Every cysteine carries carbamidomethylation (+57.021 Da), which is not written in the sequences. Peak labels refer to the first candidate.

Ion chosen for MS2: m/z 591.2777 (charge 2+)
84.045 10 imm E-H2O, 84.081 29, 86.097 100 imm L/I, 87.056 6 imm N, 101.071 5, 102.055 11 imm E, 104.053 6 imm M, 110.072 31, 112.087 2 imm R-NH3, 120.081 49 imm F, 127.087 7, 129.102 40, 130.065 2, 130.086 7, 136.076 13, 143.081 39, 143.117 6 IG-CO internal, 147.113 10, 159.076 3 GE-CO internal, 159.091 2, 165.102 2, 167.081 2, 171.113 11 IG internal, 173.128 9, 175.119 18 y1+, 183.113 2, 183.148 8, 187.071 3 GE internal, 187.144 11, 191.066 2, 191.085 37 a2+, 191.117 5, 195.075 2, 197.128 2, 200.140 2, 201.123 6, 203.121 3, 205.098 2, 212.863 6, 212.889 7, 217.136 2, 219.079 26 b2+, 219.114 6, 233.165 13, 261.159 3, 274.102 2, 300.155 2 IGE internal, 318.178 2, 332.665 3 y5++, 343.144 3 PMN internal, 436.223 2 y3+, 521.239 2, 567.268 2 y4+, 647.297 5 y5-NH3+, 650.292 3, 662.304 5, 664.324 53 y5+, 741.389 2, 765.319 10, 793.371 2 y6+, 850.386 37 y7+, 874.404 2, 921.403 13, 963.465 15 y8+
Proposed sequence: SMIGEPMNFR
Match confidence: 99%
Modifications: none | Explained intensity: 56% | Bonds covered: 7 of 9 | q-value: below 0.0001 | Observed mass: 1180.541 Da | Order not shown by the fragments: S1-M2, N8-F9

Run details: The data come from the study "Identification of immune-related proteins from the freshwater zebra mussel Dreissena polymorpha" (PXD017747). This sample is of Dreissena polymorpha origin. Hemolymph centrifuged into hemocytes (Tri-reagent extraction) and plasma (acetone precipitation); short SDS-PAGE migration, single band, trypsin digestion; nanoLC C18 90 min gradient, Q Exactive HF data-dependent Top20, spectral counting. The proteins were cleaved with trypsin. Data acquired on Q Exactive HF.